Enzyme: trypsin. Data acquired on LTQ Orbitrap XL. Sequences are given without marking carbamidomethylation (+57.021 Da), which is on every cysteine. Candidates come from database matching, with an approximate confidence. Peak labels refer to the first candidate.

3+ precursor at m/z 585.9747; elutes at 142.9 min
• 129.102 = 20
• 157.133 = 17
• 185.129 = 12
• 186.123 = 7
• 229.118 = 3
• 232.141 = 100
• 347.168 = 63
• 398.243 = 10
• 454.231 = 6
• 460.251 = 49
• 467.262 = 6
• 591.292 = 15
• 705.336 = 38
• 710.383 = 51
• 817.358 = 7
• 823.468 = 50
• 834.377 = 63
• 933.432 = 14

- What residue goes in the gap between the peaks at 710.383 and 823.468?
  Delta = 113.085; match: leucine or isoleucine (L/I) (residue mass 113.084).

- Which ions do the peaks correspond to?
  232.141 -> y2 +GR; 347.168 -> y3 +N(deam); 460.251 -> y4 +I; 591.292 -> y5 +M; 705.336 -> y6 +N; 834.377 -> y7 +E; 185.129 -> b2 +IA; 710.383 -> b7; 823.468 -> b8 +I; 817.358 -> y7-NH3; 157.133 -> a2; 186.123 -> int. GK; 229.118 -> int. VE; 454.231 -> int. PENI

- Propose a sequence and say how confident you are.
  IAGKPENIVENMIN(deam)GR
Est. probability: 99%

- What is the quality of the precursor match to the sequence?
  The calculated value is m/z 585.9734, and the resulting error is +2.1 ppm.

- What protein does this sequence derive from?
  Elongation factor Ts (tsf, Q88MH9), residues 206 to 221.

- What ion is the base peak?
  Identity of m/z 232.141: y2 - the last 2 residues (GR), charge 1+.

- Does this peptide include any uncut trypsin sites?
  No missed cleavages.